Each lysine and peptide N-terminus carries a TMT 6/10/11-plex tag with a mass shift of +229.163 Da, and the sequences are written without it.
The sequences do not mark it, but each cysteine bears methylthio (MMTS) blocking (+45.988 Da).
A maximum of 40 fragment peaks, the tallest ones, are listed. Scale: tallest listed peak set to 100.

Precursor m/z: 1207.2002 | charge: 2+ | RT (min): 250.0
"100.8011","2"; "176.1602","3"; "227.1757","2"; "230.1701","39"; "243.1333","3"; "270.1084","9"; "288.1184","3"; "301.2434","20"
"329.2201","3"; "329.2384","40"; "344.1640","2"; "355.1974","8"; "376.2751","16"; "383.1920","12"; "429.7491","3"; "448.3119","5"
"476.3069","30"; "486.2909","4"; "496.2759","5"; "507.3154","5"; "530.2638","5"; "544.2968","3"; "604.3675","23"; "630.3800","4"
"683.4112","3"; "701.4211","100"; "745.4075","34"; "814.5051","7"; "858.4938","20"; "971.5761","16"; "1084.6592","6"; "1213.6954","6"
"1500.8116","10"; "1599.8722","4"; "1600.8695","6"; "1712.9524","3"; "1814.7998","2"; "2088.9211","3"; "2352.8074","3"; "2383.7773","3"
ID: VFPGDIILETGEVIPPMK
Match confidence: near certain
Elemental formula: C107[13C]8H187N21[15N]2O30S
Precursor error: +4.7 ppm
Explained intensity: 91%
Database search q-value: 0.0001
Protein match: NADH dehydrogenase [ubiquinone] 1 beta subcomplex subunit 6 (NDUFB6, G1SN66)
Position in protein: 73-90
Observed mass: 2412.386 Da
Order not fixed by the main ion series: P3-G4, T10-E12
Peak annotations:
ion	m/z
internal II	227.18
cleaved tag	230.17
internal LE	243.13
internal PGD	270.11
internal ETG	288.12
a(1)	301.24
b(1)	329.24
y(1)	376.28
internal PGDI	383.19
a(2)	448.31
b(2)	476.31
internal PGDII	496.28
y(2)	507.32
y(3)	604.37
b(4)	630.38
y(4)-H2O	683.41
y(4)	701.42
b(5)	745.41
y(5)	814.51
b(6)	858.49
b(7)	971.58
b(8)	1084.66
b(9)	1213.70
b(12)	1500.81
b(13)	1599.87
b(13) 13C	1600.87
b(14)	1712.95

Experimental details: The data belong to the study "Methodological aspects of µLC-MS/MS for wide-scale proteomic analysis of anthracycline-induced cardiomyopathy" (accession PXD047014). organism=Oryctolagus cuniculus. Conditions of this sample: strain: New Zealand White; material: left ventricular myocardium; tmt channels: daunorubicin-treated and saline control, 3 animals each. Digestion of the proteins employed trypsin. Fragmentation was carried out by HCD, with Q Exactive as the instrument.